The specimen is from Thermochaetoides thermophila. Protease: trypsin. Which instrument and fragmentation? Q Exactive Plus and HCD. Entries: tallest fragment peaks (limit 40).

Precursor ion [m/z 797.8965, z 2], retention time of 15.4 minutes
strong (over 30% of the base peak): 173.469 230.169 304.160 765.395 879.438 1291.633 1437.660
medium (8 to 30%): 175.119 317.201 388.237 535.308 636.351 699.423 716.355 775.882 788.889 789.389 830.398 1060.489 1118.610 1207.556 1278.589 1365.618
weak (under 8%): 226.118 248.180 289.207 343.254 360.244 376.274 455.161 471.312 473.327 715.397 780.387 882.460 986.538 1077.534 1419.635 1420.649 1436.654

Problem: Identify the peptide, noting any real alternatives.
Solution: [TMT6plex]-SAFTENPTVDER
Confidence in the match: 99%

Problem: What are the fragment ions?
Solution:
- 175.119: y1
- 230.169: whole tag
- 289.207: a1
- 304.160: y2
- 317.201: b1
- 360.244: a2
- 388.237: b2
- 535.308: b3
- 636.351: b4
- 716.355: y6
- 765.395: b5
- 788.889: precursor-H2O^2+
- 789.389: precursor-NH3^2+
- 830.398: y7
- 879.438: b6
- 1060.489: y9
- 1077.534: b8
- 1207.556: y10
- 1278.589: y11
- 1291.633: b10

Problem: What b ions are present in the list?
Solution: b1, b2, b3, b4, b5, b6, b8 and b10.